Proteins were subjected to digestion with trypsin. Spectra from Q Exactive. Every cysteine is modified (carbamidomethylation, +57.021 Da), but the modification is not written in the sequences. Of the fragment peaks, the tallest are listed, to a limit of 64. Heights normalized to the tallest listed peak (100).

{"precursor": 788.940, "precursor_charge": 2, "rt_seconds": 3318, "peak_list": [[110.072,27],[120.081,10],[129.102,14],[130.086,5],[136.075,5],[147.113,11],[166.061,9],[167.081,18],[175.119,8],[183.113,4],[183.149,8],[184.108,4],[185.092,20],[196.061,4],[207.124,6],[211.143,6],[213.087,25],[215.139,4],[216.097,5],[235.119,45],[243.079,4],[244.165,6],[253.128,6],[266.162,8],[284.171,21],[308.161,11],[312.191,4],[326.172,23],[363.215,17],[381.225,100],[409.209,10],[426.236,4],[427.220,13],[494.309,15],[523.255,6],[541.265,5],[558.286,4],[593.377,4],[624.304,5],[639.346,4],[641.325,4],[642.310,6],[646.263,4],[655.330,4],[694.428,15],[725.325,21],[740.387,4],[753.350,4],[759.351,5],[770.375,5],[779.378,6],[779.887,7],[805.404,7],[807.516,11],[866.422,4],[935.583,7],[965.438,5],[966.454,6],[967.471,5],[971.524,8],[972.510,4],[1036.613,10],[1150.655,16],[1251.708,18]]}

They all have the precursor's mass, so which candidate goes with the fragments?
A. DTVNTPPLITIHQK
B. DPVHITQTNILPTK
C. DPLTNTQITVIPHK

It's C: DPLTNTQITVIPHK.

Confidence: almost certain
Peak identities: imm(H) at 110.072, y1-H2O at 129.102, y1-NH3 at 130.086, y1 at 147.113, int(PL-CO) at 183.149, a2 at 185.092, int(PH-CO) at 207.124, int(PL) at 211.143, b2 at 213.087, int(LT) at 215.139, int(TN) at 216.097, int(PH) at 235.119, y2-H2O at 266.162, y2 at 284.171, b3-H2O at 308.161, int(PLT) at 312.191, b3 at 326.172, y3-H2O at 363.215, y3 at 381.225, b4-H2O at 409.209, int(PLTN) at 426.236, b4 at 427.220, y4 at 494.309, b5-H2O at 523.255, b5 at 541.265, y5 at 593.377, b6-H2O at 624.304, b6 at 642.310, y6 at 694.428, b7-NH3 at 753.350, b7 at 770.375, y7 at 807.516, b8-NH3 at 866.422, b9-NH3 at 967.471, y9 at 1036.613, y10 at 1150.655, y11 at 1251.708